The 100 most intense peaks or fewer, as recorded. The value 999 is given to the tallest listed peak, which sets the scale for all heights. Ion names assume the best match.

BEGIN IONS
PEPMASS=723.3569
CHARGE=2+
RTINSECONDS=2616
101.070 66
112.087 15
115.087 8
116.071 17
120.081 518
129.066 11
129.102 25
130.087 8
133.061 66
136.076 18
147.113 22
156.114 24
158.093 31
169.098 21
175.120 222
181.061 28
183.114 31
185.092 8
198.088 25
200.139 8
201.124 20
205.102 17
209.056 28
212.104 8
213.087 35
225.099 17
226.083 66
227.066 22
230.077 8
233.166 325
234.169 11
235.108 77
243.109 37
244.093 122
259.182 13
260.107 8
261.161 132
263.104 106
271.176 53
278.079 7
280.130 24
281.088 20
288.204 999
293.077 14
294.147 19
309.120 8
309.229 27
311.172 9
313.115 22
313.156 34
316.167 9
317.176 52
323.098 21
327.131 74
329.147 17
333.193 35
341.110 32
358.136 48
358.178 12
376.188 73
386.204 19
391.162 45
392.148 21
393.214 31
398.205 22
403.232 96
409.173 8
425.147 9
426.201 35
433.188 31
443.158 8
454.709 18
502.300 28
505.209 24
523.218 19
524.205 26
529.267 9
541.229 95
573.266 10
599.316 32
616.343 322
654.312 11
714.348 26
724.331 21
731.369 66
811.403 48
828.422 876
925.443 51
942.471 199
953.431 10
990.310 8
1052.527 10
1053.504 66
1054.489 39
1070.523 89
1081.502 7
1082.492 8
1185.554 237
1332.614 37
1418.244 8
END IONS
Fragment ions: imm. R-NH3 112.087; imm. F 120.081; y1-NH3 158.093; y1 175.120; internal-PD-CO 185.092; internal-NP 212.104; internal-PD 213.087; internal-DN 230.077; a2 233.166; a2 13C 234.169; internal-FD-CO 235.108; internal-QN 243.109; internal-DQ 244.093; b2 261.161; internal-FD 263.104; y2-NH3 271.176; y2 288.204; internal-NPD 327.131; internal-DNV 329.147; internal-DQN 358.136; b3-H2O 358.178; b3 376.188; y3-NH3 386.204; internal-FDQ 391.162; y3 403.232; internal-PDNV 426.201; y4 502.300; internal-FDQN 505.209; internal-PDNVD 541.229; y5-NH3 599.316; y5 616.343; internal-PDNVDI 654.312; precursor-H2O++ 714.348; y6 731.369; y7-NH3 811.403; y7 828.422; y8-NH3 925.443; y8 942.471; y9-NH3 1053.504; y9 1070.523; y10 1185.554; y11 1332.614
Candidate: IFDQNPDNVDIR, 99%
Modifications: none
Monoisotopic mass: 1444.6947 Da
Precursor mass error: +3.2 ppm
Explained intensity: 81%
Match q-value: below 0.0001
From protein: Tetratricopeptide repeat protein (HMPREF9195_00105, A0AA87NNY9)
Measured neutral mass: 1444.699 Da

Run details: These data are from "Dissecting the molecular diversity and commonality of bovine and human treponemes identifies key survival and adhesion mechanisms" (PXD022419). Sample conditions: material: cell pellet. Proteolytic enzyme: trypsin. Data acquired on Q Exactive.